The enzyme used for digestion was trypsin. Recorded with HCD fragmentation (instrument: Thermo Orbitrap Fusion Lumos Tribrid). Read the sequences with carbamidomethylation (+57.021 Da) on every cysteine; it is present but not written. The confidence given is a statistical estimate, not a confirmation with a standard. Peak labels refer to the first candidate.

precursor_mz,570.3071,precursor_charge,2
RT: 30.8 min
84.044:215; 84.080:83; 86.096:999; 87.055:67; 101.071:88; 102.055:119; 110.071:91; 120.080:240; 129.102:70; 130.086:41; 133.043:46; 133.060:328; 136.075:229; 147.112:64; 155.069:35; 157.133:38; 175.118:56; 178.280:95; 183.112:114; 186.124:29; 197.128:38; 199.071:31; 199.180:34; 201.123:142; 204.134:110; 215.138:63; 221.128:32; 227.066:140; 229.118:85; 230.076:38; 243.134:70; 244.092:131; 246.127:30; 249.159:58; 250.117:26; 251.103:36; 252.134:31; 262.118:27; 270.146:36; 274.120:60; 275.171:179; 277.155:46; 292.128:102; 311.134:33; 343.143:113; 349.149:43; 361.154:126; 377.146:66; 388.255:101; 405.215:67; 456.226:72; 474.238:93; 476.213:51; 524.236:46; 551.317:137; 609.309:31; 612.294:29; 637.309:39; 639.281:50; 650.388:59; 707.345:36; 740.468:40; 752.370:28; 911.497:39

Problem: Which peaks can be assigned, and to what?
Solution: imm(K-NH3) at 84.080; imm(L/I) at 86.096; imm(F) at 120.080; y1-H2O at 129.102; y1-NH3 at 130.086; imm(Y) at 136.075; y1 at 147.112; y2-H2O at 186.124; a2 at 201.123; y2 at 204.134; b2 at 229.118; int DGG at 230.076; int YI-CO at 249.159; int GGF at 262.118; y3 at 275.171; int YI at 277.155; int DGGF at 377.146; y4 at 388.255; int YIAG at 405.215; y5 at 551.317; y6 at 650.388; y9 at 911.497

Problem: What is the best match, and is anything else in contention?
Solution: LDGGFVYIAGK
Match confidence: 99%

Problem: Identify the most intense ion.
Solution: m/z 86.096 is labelled imm(L/I), which refers to the immonium ion of leucine or isoleucine.